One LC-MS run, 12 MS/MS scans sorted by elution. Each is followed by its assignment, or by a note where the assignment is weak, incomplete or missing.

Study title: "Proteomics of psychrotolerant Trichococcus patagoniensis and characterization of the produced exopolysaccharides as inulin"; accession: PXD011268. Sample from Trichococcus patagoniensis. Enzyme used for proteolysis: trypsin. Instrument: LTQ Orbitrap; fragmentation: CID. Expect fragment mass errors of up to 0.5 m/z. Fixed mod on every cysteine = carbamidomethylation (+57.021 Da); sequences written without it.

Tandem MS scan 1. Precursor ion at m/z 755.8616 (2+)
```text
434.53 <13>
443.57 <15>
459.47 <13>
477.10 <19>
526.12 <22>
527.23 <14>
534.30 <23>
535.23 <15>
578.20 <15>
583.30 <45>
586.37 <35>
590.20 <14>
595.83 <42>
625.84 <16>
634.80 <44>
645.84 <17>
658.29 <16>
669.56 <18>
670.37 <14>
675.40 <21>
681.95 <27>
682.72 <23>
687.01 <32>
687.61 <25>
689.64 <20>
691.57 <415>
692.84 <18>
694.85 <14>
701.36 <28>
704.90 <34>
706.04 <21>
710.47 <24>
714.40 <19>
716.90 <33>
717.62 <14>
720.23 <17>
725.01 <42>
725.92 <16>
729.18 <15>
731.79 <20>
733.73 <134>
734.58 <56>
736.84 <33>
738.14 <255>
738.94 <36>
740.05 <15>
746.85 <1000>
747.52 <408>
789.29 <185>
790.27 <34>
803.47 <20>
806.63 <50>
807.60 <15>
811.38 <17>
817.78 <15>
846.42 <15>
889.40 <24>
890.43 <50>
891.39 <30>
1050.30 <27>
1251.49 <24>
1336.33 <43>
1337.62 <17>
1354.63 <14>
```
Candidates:
#1 ELSNCTPSQYRR - 85%
#2 another sequence or form - 15%
Mods: only the fixed ones
Residues whose order the peaks leave open: S3-N4, C5-T6, P7-R11
Matched peaks:
m/z 534.30: y8 2+
m/z 634.80: y10 2+
m/z 687.01: b6-H2O
m/z 691.57: y11 2+
m/z 704.90: b6
m/z 706.04: b6 13C
m/z 746.85: parent-H2O 2+
m/z 747.52: parent-NH3 2+
m/z 789.29: y6-NH3
m/z 790.27: y6-NH3 13C
m/z 1050.30: y8-NH3
m/z 1251.49: y10-NH3
m/z 1336.33: b11

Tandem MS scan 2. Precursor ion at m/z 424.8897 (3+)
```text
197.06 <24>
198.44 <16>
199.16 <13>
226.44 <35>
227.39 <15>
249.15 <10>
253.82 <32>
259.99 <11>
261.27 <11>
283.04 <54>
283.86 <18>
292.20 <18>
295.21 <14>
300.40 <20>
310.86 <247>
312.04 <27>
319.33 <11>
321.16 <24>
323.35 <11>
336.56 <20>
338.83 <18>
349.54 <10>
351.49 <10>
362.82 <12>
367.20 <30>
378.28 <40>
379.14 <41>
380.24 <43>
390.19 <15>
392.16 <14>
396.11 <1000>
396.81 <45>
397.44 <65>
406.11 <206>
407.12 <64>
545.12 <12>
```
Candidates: unassigned

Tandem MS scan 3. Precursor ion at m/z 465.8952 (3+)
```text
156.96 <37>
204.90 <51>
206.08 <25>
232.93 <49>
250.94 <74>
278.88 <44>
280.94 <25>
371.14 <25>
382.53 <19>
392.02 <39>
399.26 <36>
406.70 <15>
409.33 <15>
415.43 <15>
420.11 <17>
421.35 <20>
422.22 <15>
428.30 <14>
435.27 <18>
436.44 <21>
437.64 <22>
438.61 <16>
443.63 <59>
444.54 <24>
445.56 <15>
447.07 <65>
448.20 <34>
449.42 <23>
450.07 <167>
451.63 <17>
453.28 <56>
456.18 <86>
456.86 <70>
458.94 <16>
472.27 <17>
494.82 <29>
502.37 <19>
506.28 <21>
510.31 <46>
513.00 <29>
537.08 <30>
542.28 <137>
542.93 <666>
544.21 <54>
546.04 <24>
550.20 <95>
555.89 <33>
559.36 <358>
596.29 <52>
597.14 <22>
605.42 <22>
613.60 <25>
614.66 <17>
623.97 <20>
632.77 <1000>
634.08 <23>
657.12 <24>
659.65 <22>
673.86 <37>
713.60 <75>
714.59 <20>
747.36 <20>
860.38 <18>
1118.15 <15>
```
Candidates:
#1 MFEKIDCPVEK - 70%
#2 another sequence or form - 30%
Matched peaks:
m/z 494.82: y8 2+
m/z 550.20: y9-H2O 2+
m/z 559.36: y9 2+
m/z 632.77: y10 2+
m/z 860.38: y7

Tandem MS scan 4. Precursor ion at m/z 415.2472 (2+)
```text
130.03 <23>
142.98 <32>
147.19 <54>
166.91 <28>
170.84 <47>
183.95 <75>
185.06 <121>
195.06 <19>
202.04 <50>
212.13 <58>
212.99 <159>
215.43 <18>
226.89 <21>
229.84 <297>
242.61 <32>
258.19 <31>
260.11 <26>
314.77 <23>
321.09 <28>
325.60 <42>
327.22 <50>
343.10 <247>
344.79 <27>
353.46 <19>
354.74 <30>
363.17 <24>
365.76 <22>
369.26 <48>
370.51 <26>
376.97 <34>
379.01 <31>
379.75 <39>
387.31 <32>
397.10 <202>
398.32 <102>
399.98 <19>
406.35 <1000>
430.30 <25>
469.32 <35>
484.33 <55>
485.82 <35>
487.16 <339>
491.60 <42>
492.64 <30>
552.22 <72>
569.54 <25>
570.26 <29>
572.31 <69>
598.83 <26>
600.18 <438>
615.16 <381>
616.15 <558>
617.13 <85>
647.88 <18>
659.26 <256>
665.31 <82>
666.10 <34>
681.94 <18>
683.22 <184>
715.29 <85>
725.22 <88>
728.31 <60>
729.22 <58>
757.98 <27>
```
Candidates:
#1 NDLGGLIK - 85%
#2 another sequence or form - 15%
Mods: none
Residues whose order the peaks leave open: G5-L6
Matched peaks:
m/z 130.03: y1-NH3
m/z 202.04: a2
m/z 212.99: b2-NH3
m/z 229.84: b2
m/z 260.11: y2
m/z 343.10: b3
m/z 399.98: b4
m/z 406.35: parent-H2O 2+
m/z 430.30: y4
m/z 487.16: y5
m/z 552.22: b6-H2O
m/z 570.26: b6
m/z 600.18: y6
m/z 665.31: b7-H2O
m/z 683.22: b7
m/z 715.29: y7

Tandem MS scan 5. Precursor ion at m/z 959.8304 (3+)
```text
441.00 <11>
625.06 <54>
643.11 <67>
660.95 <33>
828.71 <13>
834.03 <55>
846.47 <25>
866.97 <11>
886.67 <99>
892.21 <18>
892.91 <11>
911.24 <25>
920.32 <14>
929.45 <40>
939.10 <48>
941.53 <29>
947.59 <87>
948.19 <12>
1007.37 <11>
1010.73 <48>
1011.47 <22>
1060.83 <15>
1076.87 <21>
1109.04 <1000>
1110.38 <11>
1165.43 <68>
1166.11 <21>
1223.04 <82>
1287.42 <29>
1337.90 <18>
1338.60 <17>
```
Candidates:
#1 TTTEDLPVVTEPEM[Oxidation]VTVM[Oxidation]KNDAILAK - 90%
Mods: oxidation on M14 and oxidation on M18
Residues whose order the peaks leave open: T1-E4, P7-V8, V9-T10, P12-K26
Matched peaks:
m/z 846.47: y15 2+
m/z 886.67: y24-H2O 3+
m/z 911.24: y16 2+
m/z 1011.47: y18 2+
m/z 1109.04: y20 2+
m/z 1165.43: y21 2+
m/z 1223.04: y22 2+

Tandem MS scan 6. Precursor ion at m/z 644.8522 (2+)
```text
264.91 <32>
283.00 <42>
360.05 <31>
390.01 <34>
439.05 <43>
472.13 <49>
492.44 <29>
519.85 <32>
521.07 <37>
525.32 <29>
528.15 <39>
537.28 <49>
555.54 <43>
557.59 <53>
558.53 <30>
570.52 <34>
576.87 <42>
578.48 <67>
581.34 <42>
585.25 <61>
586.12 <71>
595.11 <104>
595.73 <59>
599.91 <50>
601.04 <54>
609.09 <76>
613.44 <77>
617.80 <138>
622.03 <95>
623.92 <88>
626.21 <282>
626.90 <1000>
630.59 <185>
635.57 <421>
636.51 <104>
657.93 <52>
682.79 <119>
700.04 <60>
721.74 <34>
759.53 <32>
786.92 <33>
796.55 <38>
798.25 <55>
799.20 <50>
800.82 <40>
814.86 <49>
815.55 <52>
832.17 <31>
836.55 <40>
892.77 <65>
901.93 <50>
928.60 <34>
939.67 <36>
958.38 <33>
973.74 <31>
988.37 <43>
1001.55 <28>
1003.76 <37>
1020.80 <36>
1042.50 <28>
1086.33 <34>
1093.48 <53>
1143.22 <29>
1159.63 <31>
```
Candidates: no reliable match

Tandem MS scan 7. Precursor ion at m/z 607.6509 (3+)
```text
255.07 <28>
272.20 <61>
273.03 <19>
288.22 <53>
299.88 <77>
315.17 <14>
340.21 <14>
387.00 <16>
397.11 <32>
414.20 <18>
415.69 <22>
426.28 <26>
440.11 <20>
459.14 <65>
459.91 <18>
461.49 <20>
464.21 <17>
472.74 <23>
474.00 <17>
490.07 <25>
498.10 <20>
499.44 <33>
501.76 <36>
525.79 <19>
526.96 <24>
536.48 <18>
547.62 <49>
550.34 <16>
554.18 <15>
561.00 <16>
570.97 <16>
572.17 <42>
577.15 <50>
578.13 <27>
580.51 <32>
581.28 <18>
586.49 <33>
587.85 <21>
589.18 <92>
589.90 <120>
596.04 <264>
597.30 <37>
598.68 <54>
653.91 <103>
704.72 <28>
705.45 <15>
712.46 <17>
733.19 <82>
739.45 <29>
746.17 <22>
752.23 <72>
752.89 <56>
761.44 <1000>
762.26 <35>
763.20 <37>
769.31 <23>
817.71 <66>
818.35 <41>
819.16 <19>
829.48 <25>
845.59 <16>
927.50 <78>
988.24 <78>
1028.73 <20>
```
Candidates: unidentified

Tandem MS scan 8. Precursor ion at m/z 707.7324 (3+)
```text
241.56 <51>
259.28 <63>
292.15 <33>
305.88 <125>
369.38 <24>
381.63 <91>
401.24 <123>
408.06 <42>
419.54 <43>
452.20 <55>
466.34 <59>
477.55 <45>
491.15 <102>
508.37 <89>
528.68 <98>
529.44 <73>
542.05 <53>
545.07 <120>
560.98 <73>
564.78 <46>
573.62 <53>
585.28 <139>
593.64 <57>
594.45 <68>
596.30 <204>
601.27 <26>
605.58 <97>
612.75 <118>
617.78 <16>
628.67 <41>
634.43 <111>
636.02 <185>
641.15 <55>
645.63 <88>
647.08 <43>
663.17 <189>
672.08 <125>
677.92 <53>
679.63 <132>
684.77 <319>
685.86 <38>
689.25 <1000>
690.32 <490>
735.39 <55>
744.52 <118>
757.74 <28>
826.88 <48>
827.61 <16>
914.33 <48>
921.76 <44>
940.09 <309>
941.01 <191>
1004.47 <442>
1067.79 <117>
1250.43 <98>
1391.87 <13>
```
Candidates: no peptide assigned

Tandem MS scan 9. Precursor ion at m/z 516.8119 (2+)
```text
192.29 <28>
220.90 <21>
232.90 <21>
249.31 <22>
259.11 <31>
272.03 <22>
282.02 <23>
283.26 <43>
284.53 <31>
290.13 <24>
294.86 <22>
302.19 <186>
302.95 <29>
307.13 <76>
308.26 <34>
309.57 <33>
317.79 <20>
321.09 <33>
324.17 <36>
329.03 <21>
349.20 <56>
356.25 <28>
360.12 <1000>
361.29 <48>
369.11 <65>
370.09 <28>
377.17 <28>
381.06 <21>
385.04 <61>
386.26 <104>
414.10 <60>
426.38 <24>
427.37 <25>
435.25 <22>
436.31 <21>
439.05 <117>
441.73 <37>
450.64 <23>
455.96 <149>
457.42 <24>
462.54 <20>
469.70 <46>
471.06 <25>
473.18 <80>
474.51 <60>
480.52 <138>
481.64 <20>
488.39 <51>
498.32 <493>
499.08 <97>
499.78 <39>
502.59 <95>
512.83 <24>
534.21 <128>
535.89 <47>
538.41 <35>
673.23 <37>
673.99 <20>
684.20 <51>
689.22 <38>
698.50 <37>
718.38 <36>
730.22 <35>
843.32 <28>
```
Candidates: unknown

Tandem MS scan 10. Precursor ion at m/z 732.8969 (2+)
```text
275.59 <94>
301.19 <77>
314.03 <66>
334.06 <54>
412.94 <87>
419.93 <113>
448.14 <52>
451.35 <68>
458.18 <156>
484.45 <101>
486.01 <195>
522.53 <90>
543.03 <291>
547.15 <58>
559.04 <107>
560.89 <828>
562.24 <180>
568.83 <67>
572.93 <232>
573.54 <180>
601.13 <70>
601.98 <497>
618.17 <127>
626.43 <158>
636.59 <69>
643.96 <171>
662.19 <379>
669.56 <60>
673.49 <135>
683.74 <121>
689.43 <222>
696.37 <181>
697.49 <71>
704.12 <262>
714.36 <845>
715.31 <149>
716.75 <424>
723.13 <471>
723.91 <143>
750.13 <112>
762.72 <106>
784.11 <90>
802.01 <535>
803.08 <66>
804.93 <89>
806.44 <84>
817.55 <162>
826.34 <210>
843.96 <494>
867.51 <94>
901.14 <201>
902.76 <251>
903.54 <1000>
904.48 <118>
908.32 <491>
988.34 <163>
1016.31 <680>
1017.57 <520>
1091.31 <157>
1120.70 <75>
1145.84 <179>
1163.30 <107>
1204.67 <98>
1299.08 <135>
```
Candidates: no confident match

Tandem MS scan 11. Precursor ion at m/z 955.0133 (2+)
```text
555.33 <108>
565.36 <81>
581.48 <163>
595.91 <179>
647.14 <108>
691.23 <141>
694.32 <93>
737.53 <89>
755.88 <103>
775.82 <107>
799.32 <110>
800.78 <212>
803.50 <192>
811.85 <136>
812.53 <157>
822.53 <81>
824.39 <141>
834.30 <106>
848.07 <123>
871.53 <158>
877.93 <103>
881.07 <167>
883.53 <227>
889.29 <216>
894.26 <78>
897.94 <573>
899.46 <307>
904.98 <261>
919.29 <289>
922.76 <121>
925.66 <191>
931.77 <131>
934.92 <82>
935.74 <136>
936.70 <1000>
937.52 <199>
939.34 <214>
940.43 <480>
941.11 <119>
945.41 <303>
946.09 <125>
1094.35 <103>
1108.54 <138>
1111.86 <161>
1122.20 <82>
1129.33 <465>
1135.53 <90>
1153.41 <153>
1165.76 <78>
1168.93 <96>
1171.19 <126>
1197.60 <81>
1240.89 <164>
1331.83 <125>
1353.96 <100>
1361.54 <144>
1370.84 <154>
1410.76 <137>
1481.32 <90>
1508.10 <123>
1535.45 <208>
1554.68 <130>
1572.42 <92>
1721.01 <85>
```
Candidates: no peptide assigned

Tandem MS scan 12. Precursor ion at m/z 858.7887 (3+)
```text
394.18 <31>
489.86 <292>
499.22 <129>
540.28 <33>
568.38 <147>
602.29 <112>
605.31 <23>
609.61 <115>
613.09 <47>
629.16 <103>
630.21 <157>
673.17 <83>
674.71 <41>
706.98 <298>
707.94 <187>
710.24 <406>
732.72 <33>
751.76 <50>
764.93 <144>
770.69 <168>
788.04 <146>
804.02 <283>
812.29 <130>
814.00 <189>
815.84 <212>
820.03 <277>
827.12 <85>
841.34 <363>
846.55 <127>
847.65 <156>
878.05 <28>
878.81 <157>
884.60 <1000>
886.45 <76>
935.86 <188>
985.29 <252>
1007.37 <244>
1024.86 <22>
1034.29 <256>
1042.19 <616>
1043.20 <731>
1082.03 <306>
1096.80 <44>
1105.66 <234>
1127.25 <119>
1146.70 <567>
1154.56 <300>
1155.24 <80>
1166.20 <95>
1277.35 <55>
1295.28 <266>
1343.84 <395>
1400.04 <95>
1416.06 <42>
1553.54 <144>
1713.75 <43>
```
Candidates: none found